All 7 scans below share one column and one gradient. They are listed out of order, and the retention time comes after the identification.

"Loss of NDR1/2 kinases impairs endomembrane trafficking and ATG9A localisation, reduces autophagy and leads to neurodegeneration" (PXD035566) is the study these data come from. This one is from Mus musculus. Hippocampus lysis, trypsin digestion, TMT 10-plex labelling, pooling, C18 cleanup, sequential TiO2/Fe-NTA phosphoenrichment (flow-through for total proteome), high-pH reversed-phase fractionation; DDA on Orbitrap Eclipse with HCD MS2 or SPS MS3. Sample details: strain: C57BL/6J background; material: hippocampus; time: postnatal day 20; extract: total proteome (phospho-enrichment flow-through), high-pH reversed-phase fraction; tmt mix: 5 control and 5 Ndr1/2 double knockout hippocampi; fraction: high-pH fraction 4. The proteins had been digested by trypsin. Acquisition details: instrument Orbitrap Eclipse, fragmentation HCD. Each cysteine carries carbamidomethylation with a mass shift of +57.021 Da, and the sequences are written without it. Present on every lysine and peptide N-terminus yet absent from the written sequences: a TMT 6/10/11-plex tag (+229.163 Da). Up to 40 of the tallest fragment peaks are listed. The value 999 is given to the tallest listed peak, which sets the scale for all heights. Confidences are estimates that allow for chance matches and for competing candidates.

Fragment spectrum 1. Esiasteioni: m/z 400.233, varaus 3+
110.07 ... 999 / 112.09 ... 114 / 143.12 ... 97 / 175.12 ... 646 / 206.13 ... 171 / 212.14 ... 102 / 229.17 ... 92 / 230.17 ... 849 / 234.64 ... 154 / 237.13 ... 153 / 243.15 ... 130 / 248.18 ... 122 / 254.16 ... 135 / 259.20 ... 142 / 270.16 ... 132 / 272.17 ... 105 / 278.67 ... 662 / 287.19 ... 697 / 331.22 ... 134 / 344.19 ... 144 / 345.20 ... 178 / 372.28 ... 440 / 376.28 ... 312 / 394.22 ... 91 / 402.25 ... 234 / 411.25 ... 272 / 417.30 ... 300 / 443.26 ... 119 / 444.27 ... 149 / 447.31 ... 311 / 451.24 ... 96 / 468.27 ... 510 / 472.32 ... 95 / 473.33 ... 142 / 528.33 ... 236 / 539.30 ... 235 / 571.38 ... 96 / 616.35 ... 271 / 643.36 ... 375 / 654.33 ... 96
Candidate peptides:
#1 GLQDAGPRR (high)
Labelled peaks: Imm-R-NH3 (112.09), y(1) (175.12), y(3)-NH3²⁺ (206.13), whole tag (230.17), y(4)-NH3²⁺ (234.64), y(4)²⁺ (243.15), internal-PR (254.16), a(1) (259.20), y(5)-NH3²⁺ (270.16), y(5)²⁺ (278.67), b(1) (287.19), y(2) (331.22), a(2) (372.28), y(3)-NH3 (411.25), y(4)-NH3 (468.27), b(3) (528.33), y(5)-NH3 (539.30), b(4) (643.36), y(6)-NH3 (654.33)
Retention time: 26.0 min

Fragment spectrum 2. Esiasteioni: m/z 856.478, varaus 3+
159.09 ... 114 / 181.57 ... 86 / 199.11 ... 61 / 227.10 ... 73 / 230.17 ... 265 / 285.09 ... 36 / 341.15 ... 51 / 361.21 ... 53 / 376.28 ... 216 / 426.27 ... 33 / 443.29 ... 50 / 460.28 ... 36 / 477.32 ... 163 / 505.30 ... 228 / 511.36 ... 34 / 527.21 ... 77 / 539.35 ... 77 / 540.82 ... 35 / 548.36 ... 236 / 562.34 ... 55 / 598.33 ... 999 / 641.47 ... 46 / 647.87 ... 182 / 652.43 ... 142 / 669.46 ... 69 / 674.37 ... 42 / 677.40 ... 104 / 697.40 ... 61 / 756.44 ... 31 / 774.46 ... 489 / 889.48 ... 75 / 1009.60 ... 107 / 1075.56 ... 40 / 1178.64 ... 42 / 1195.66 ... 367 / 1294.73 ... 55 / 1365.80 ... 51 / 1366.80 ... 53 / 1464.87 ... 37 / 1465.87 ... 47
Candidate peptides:
#1 GRIIPGADADVVVWDPEATK (high)
Labelled peaks: Imm-W (159.09), internal-PE-CO (199.11), internal-PE (227.10), whole tag (230.17), internal-PGAD (341.15), y(1) (376.28), b(2)-NH3 (426.27), b(2) (443.29), y(2) (477.32), b(8)²⁺ (505.30), internal-PGADAD (527.21), b(3)-NH3 (539.35), b(9)²⁺ (540.82), y(3) (548.36), b(10)²⁺ (598.33), a(4) (641.47), b(11)²⁺ (647.87), b(4)-NH3 (652.43), b(4) (669.46), y(4) (677.40), b(12)²⁺ (697.40), y(5)-H2O (756.44), y(5) (774.46), y(6) (889.48), b(8) (1009.60), y(7) (1075.56), b(10)-NH3 (1178.64), b(10) (1195.66), b(11) (1294.73)
Retention time: 109.8 min

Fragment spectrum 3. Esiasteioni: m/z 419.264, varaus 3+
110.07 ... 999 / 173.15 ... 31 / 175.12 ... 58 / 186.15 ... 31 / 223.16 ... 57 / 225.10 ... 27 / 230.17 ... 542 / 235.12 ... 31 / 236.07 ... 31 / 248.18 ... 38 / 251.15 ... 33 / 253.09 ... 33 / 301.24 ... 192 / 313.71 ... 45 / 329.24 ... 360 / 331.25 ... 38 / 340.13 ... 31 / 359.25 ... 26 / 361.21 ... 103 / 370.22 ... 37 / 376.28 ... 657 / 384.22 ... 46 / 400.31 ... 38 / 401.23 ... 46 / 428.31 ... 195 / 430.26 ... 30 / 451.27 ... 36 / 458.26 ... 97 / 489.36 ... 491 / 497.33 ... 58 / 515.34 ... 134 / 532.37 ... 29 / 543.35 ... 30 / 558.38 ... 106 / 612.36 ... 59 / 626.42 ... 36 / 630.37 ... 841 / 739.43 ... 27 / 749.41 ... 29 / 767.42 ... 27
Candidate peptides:
#1 VVSDHLK (high)
Labelled peaks: Imm-H (110.07), internal-HL-CO (223.16), internal-DH-CO (225.10), whole tag (230.17), internal-HL (251.15), internal-DH (253.09), a(1) (301.24), y(3)²⁺ (313.71), b(1) (329.24), internal-SDH (340.13), y(1)-NH3 (359.25), y(1) (376.28), b(5)²⁺ (384.22), a(2) (400.31), b(2) (428.31), y(2) (489.36), b(3)-H2O (497.33), b(3) (515.34), b(4)-H2O (612.36), y(3) (626.42), b(4) (630.37), a(5) (739.43), b(5)-H2O (749.41), b(5) (767.42)
Retention time: 42.3 min

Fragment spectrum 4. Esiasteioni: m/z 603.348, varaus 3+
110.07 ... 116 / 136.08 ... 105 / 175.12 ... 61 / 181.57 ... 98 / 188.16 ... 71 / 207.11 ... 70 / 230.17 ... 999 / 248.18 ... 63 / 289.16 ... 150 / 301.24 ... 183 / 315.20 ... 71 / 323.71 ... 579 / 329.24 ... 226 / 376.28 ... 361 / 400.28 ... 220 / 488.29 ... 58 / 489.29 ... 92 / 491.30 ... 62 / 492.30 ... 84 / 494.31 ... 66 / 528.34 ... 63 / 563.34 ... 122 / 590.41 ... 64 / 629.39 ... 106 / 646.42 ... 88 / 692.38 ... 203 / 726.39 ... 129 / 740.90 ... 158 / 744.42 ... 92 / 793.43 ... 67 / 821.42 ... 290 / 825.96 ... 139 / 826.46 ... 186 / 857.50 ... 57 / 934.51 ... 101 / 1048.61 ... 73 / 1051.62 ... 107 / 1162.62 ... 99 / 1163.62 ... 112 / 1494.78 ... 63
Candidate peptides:
#1 VAYEELLDNRK (high)
Labelled peaks: Imm-Y (136.08), whole tag (230.17), a(1) (301.24), y(3)-NH3²⁺ (315.20), y(3)²⁺ (323.71), b(1) (329.24), y(1) (376.28), b(2) (400.28), y(6)²⁺ (494.31), b(3) (563.34), y(3)-NH3 (629.39), y(3) (646.42), b(4) (692.38), y(4)-NH3 (744.42), a(5) (793.43), b(5) (821.42), y(5)-NH3 (857.50), b(6) (934.51), b(8) (1162.62), b(8) iso1 (1163.62)
Retention time: 83.2 min

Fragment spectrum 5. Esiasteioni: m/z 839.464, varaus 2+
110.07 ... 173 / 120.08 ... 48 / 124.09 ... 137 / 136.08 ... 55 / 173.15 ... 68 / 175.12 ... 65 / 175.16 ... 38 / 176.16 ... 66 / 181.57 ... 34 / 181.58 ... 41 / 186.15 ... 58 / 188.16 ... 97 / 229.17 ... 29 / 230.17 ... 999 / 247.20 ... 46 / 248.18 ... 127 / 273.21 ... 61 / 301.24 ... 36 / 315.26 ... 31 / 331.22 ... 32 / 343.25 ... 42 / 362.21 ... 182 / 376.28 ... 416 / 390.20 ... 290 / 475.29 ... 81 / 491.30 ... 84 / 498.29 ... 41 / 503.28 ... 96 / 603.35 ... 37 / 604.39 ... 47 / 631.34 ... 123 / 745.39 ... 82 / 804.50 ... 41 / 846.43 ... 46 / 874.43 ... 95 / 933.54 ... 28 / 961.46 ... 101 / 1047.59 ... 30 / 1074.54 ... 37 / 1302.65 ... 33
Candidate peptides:
#1 CLQNESLIDK (high)
Labelled peaks: whole tag (230.17), a(1) (362.21), y(1) (376.28), b(1) (390.20), a(2) (475.29), y(2) (491.30), b(2) (503.28), a(3) (603.35), y(3) (604.39), b(3) (631.34), b(4) (745.39), y(5) (804.50), a(5) (846.43), b(5) (874.43), y(6) (933.54), b(6) (961.46), y(7) (1047.59), b(7) (1074.54), b(9) (1302.65)
Retention time: 77.7 min

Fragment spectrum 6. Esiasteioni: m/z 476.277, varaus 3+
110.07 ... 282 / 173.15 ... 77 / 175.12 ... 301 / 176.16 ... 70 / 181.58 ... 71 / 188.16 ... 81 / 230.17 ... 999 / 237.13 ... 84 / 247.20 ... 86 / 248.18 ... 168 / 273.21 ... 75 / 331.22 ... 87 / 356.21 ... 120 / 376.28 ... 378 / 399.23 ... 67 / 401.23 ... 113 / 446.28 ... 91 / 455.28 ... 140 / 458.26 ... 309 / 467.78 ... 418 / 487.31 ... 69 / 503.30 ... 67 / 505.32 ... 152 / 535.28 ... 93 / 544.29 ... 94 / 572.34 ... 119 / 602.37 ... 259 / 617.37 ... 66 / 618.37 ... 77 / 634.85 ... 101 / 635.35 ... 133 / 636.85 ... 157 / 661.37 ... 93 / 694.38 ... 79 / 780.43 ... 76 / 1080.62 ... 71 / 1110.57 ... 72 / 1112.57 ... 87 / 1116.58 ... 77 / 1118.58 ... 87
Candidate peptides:
#1 NGGPRNPEK (high)
Labelled peaks: whole tag (230.17), b(5)²⁺ (356.21), y(1) (376.28), b(2) (401.23), b(3) (458.26), y(2)-H2O (487.31), y(2) (505.32), y(3) (602.37), b(5)-NH3 (694.38)
Retention time: 23.5 min

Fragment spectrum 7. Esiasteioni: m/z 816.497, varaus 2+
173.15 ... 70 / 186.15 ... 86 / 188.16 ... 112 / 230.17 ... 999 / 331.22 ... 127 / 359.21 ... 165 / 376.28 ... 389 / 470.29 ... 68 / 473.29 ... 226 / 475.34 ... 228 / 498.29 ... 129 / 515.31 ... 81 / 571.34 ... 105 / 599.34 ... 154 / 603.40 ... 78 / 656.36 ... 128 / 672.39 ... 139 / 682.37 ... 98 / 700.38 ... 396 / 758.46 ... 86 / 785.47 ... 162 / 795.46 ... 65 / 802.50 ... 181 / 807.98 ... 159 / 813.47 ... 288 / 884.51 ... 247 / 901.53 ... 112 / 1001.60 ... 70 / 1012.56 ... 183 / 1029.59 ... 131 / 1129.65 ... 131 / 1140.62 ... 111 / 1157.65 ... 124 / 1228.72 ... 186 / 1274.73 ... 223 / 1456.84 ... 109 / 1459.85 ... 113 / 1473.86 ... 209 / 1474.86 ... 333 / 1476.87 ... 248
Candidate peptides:
#1 ERTTIAQQVK (high)
Labelled peaks: whole tag (230.17), a(1) (331.22), b(1) (359.21), y(1) (376.28), y(2) (475.34), b(2)-NH3 (498.29), b(2) (515.31), b(3)-NH3 (599.34), y(3) (603.40), b(4)-NH3 (700.38), y(5)-NH3 (785.47), y(5) (802.50), precursor-NH3²⁺ (807.98), b(5)-NH3 (813.47), b(6)-NH3 (884.51), b(6) (901.53), a(7) (1001.60), b(7)-NH3 (1012.56), b(7) (1029.59), a(8) (1129.65), b(8)-NH3 (1140.62), b(8) (1157.65)
Retention time: 35.5 min